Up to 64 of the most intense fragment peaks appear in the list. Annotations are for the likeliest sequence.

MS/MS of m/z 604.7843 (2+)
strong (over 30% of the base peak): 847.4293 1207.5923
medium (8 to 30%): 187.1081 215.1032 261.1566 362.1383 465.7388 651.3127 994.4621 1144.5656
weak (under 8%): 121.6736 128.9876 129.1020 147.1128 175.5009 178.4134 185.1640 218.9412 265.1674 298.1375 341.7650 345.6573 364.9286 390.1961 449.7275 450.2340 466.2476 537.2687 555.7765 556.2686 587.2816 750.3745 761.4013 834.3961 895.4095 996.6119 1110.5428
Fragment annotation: 147.11: y1, 261.16: y3, 390.20: y4, 537.27: y5, 651.31: y6, 750.37: y7, 847.43: y8, 994.46: y9, 215.10: b2, 362.14: b3, 129.10: y1-H2O, 298.14: b3-CH4SO, 187.11: a2, 587.28: internal PVNFE
Assignment: DVM(ox)PVNFEGGK
Match confidence: 0.99
Modified residues: oxidation on M3 | Calculated monoisotopic mass: 1207.5543 Da | Error: -0.2 ppm | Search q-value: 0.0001 | Measured neutral mass: 1207.554 Da

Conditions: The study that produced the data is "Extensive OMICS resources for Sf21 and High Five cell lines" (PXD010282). The study covers Spodoptera frugiperda and Trichoplusia ni. Experimental condition: strain: High Five; material: cells; extract: tryptic peptides, high pH reversed-phase prefractionated; method: MaxQuant Andromeda peak list, HCD FTMS. Digestion enzyme: trypsin. Note that fragments of known charge are reported as if singly charged.